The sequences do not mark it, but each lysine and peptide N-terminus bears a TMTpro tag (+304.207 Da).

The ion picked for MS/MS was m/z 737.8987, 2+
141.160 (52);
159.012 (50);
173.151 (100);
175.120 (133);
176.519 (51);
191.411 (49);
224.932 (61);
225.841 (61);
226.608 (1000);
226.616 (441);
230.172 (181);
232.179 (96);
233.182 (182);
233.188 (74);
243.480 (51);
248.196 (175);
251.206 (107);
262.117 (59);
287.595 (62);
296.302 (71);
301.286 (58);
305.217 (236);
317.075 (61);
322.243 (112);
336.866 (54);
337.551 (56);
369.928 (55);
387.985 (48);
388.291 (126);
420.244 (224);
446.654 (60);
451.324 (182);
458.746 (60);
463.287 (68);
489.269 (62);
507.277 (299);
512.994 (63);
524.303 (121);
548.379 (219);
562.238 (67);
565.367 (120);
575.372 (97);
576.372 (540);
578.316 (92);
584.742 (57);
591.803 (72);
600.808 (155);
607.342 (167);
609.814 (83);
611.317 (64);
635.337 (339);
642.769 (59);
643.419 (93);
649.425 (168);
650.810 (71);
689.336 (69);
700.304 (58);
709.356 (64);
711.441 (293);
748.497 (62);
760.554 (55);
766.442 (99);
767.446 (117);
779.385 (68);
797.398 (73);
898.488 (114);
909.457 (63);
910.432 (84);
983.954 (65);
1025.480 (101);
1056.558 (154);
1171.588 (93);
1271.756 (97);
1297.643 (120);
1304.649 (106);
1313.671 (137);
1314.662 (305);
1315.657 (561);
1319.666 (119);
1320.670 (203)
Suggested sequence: DSAMSNNK
Reliability: 0.90
Mass error: +5.8 ppm | Share of listed intensity explained: 14% | Cleavages seen: 6 of 7 | From protein: Kalirin (Kalrn, A2CG49) | Position in protein: 705-712 | Neutral mass: 1473.783 Da | Residues the ladder does not order: S5-N6
Labelled peaks: cleaved tag 305.217, b(1) 420.244, y(1) 451.324, b(2)-H2O 489.269, b(2) 507.277, y(2) 565.367, b(3) 578.316, b(4) 709.356, y(4) 766.442, b(6) 910.432

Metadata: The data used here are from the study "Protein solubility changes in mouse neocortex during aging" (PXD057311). This sample is of Mus musculus origin. Recorded for this sample: run type: fraction series; material: neocortex; fraction: basic pH fraction 64. Enzymatic digestion was performed using trypsin. MS2 spectra: HCD, acquired on Orbitrap Exploris 480.